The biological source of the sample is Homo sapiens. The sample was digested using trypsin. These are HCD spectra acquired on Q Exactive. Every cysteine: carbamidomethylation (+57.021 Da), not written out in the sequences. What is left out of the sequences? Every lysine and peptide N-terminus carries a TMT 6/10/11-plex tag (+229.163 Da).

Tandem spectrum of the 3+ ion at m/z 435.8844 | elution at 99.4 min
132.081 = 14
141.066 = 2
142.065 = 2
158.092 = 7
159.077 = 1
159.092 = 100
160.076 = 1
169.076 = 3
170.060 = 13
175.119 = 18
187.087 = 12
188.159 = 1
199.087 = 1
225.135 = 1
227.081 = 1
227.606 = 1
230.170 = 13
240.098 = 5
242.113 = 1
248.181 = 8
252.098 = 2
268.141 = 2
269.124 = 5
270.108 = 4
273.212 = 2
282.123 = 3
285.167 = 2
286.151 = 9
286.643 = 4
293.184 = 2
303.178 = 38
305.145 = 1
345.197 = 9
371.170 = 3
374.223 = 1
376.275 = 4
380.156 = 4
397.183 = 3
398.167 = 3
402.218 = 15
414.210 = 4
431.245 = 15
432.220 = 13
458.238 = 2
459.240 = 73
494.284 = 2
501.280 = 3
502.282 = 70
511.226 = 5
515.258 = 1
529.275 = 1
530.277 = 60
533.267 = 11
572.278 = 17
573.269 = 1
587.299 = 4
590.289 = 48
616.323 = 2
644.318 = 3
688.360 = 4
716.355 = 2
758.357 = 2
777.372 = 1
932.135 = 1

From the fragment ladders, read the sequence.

Precursor (3+) at m/z 435.8844: neutral mass 1304.631 Da.

Starting from water plus a proton (19.018), the y series reads from the C-terminus:
y1 175.119: +156.101 = R
y2 303.178: +128.059 = Q
y3 432.220: +129.042 = E
y4 533.267: +101.047 = T
y5 590.289: +57.022 = G
The gap from the last y ion to the whole peptide (MH+) is 715.35, which corresponds to unidentified residues

The b ladder begins at 1.007 (a proton) and is read from the N-terminus:
b1 345.197: +344.190 = D with the terminal +229.16
b2 402.218: +57.021 = G
b3 459.240: +57.022 = G
b4 530.277: +71.037 = A
b5 716.355: +186.078 = W

Calculated mass 1304.631 Da; matched peptide DGGAWGTEQR.

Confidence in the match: high
Marked peaks: y1 175.119, y2 303.178, y3 432.220, y4 533.267, y5 590.289, b1 345.197, b2 402.218, b3 459.240, b4 530.277, b5 716.355, y1-NH3 158.092, y2-H2O 285.167, y2-NH3 286.151, y3-H2O 414.210, y4-H2O 515.258, y5-H2O 572.278, y5-H2O²⁺ 286.643, y6-H2O 758.357, a2 374.223, a3 431.245, a4 502.282, a5 688.360, int. GT-H2O 141.066, int. GT 159.077, Imm-W 159.092, intact tag 230.170